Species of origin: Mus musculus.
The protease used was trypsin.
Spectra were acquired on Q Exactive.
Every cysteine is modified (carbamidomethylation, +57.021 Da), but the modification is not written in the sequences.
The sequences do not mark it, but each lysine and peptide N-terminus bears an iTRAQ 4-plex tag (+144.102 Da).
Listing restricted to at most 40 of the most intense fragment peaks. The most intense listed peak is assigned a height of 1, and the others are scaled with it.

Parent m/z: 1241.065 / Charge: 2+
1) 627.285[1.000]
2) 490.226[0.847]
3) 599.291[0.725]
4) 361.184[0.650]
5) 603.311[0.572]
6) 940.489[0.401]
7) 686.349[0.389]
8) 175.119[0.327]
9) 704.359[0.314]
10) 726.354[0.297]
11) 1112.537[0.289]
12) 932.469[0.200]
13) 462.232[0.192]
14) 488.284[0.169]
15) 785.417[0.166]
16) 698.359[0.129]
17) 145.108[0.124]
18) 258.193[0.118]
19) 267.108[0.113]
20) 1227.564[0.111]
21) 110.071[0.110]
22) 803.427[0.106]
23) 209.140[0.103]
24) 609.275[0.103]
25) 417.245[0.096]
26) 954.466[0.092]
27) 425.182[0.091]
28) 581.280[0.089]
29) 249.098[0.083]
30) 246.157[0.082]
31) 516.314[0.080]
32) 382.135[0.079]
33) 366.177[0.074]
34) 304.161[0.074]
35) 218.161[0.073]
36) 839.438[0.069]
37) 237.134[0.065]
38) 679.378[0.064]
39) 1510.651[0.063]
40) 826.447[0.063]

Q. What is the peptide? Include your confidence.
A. TDEHVIDQGDDGDNFYVIER
Estimated confidence: 0.99
Lower-ranked matches: n/a

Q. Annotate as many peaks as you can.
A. {"b4": 627.29, "b3": 490.23, "a4": 599.29, "b2": 361.18, "y7": 940.49, "y1": 175.12, "b5": 726.35, "y9": 1112.54, "a3": 462.23, "a5": 698.36, "intact tag": 145.11, "EH internal": 267.11, "y10": 1227.56, "imm. H": 110.07, "HV-CO internal": 209.14, "b4-H2O": 609.28, "y3": 417.25, "b7": 954.47, "NFY internal": 425.18, "EH-H2O internal": 249.10, "b1": 246.16, "y4": 516.31, "DEH internal": 382.14, "EHV internal": 366.18, "y2": 304.16, "a1": 218.16, "b6": 839.44, "HV internal": 237.13, "y5": 679.38, "y13-NH3": 1510.65, "y6": 826.45}

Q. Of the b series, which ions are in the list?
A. b1, b2, b3, b4, b5, b6 and b7.

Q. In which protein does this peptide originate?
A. cAMP-dependent protein kinase type II-alpha regulatory subunit (Prkar2a, P12367), residues 159 to 178.